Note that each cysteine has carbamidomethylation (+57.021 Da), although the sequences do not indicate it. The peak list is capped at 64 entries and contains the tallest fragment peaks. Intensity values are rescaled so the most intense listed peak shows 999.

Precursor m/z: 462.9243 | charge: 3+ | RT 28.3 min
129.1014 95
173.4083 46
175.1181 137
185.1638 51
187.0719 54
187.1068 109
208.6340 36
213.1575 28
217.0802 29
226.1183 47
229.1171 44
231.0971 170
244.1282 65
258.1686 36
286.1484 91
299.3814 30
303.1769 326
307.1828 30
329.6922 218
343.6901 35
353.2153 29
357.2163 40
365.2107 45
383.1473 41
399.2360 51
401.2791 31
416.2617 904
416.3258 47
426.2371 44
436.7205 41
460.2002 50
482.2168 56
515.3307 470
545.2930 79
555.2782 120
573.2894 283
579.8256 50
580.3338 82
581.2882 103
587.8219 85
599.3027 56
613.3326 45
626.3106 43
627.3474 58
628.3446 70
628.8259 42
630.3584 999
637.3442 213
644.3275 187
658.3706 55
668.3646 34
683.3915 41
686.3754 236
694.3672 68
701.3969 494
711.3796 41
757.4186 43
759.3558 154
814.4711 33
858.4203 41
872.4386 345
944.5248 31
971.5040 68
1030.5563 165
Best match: IDKSEIADVIQR (99%)
Modified residues: none
Monoisotopic mass: 1385.7514 Da
Share of listed intensity explained: 73%
Source protein: ATP synthase subunit alpha (atpA, A0A0D8FX63)
Location: 7-18
Species: Ferrimicrobium acidiphilum
Order taken from the database: S4-E5
Peak annotations:
- 175.1181: y(1)
- 187.0719: int. AD
- 208.6340: y(3)^2+
- 217.0802: int. SE
- 229.1171: b(2)
- 244.1282: int. DK
- 258.1686: y(4)^2+
- 286.1484: y(2)-NH3
- 303.1769: y(2)
- 343.6901: b(6)^2+
- 357.2163: b(3)
- 399.2360: y(3)-NH3
- 416.2617: y(3)
- 426.2371: b(4)-H2O
- 436.7205: b(8)^2+
- 515.3307: y(4)
- 545.2930: a(5)
- 555.2782: b(5)-H2O
- 573.2894: b(5)
- 579.8256: y(10)^2+
- 613.3326: y(5)-NH3
- 628.3446: y(11)-H2O^2+
- 628.8259: y(11)-NH3^2+
- 630.3584: y(5)
- 637.3442: y(11)^2+
- 668.3646: b(6)-H2O
- 683.3915: y(6)-H2O
- 686.3754: b(6)
- 701.3969: y(6)
- 757.4186: b(7)
- 814.4711: y(7)
- 872.4386: b(8)
- 971.5040: b(9)
- 1030.5563: y(9)

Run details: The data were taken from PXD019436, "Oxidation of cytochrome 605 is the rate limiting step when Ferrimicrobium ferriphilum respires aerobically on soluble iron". Organism of origin: Ferrimicrobium acidiphilum DSM 19497. The sample: strain: DSM 19497; material: cells. Enzyme used for proteolysis: trypsin. For these measurements the instrument was Orbitrap Fusion and fragmentation was done by HCD.